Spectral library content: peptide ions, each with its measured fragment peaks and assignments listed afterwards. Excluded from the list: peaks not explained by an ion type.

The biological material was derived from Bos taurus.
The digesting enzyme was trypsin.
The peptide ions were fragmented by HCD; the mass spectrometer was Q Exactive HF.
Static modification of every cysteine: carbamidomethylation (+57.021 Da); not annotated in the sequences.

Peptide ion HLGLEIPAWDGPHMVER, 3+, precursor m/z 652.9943
110.07 100 imm H
159.09 53 imm W
175.12 47 y1
223.16 75 a2
251.15 69 b2
300.16 42 int(GLE)
332.19 14 b6++
336.16 16 y5++
534.26 19 y4
550.30 41 b5
563.75 15 y9++
647.80 46 y11++
663.38 46 b6
768.38 24 y6
825.40 66 y7
940.43 46 y8
1126.51 24 y9
1197.53 16 y10
1294.59 81 y11
Certainty: high, 99%

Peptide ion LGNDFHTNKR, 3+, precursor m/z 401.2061
110.07 53 imm H
112.09 3 imm R-NH3
120.08 9 imm F
143.12 7 a2
158.09 4 y1-NH3
171.11 12 b2
172.07 20 int(GN)
175.12 53 y1
239.11 3 int(HT)
285.13 10 int(FH)
287.10 36 int(GND)
303.21 7 y2
319.18 17 y5-H2O++
328.19 32 y5++
377.14 3 int(NDF)
392.71 15 y6-H2O++
417.26 16 y3
450.23 8 y7-H2O++
459.23 26 y7++
501.28 7 y4-NH3
507.25 3 y8-H2O++
507.75 11 y8-NH3++
516.25 15 y8++
518.30 82 y4
535.76 23 y9-H2O++
544.77 100 y9++
637.35 8 y5-H2O
638.34 10 y5-NH3
655.36 64 y5
802.43 18 y6
917.46 14 y7
Certainty: high, 99%

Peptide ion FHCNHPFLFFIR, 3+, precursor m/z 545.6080
110.07 95 imm H
120.08 100 imm F
158.09 11 y1-NH3
175.12 63 y1
257.14 14 a2
285.13 56 b2
348.64 9 b5++
412.14 21 int(HCN)
445.17 12 b3
470.70 11 b7++
549.20 13 int(HCNH)
582.34 49 y4
667.32 9 y10-NH3++
695.42 84 y5
696.27 19 b5
842.49 74 y6
939.55 73 y7
Certainty: high, 99%

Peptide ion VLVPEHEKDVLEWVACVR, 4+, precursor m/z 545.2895
110.07 12 imm H
159.09 61 imm W
175.12 30 y1
185.16 64 a2
213.16 65 b2
253.13 5 y4++
257.16 6 y2-NH3
274.19 7 y2
312.23 5 b3
387.19 6 y6-NH3++
434.22 20 y3
493.21 4 int(PEHE)
505.25 100 y4
604.32 46 y5
736.32 5 int(PEHEKD)
790.40 24 y6
919.44 12 y7
1047.55 4 b9
Certainty: high, 99%

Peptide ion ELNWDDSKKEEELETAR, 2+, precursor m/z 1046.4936
175.12 32 y1
347.20 13 y3
357.17 10 b3
847.41 17 y7
958.44 14 y8-H2O
976.46 19 y8
981.96 14 y16++
1037.49 100 precursor-H2O++
1104.55 28 y9
1232.64 18 y10
1319.70 17 y11
1434.73 16 y12
1549.75 23 y13
Certainty: high, 99%